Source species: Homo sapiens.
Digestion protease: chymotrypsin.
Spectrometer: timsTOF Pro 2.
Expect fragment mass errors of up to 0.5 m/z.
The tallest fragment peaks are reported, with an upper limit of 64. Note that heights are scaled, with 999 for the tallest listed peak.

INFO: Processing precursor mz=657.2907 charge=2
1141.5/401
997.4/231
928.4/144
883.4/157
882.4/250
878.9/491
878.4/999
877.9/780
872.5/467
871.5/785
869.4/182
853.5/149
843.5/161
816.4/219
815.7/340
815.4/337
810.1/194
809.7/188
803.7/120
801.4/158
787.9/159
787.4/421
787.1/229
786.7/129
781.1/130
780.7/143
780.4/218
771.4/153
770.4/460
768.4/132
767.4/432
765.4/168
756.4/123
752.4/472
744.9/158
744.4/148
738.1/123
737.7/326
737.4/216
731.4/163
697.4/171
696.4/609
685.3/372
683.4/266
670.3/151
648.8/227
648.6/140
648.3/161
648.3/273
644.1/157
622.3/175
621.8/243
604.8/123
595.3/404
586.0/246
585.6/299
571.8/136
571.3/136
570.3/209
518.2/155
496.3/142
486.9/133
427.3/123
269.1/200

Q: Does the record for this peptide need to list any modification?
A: Yes, the peptide is modified: carbamidomethylation on C9.

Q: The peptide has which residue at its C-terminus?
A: It is phenylalanine (F).

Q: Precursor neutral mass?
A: From (m/z − 1.00728) × 2 we get 1312.567 Da.

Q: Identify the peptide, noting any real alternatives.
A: ATGSDDATC[+57.0215]RLF
Posterior probability: 99%

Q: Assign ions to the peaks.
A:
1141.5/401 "y10"
997.4/231 "y8"
928.4/144 "?"
883.4/157 "y7+i"
882.4/250 "y7"
878.9/491 "?"
878.4/999 "?"
877.9/780 "?"
872.5/467 "?"
871.5/785 "?"
869.4/182 "?"
853.5/149 "?"
843.5/161 "?"
816.4/219 "?"
815.7/340 "?"
815.4/337 "?"
810.1/194 "?"
809.7/188 "?"
803.7/120 "?"
801.4/158 "?"
787.9/159 "?"
787.4/421 "?"
787.1/229 "?"
786.7/129 "?"
781.1/130 "?"
780.7/143 "?"
780.4/218 "?"
771.4/153 "?"
770.4/460 "?"
768.4/132 "y6+i"
767.4/432 "y6"
765.4/168 "?"
756.4/123 "?"
752.4/472 "?"
744.9/158 "?"
744.4/148 "?"
738.1/123 "?"
737.7/326 "?"
737.4/216 "?"
731.4/163 "?"
697.4/171 "y5+i"
696.4/609 "y5"
685.3/372 "?"
683.4/266 "?"
670.3/151 "?"
648.8/227 "?"
648.6/140 "?"
648.3/161 "?"
648.3/273 "parent-H2O^2"
644.1/157 "?"
622.3/175 "?"
621.8/243 "y11^2"
604.8/123 "?"
595.3/404 "y4"
586.0/246 "?"
585.6/299 "?"
571.8/136 "?"
571.3/136 "?"
570.3/209 "?"
518.2/155 "?"
496.3/142 "?"
486.9/133 "?"
427.3/123 "?"
269.1/200 "?"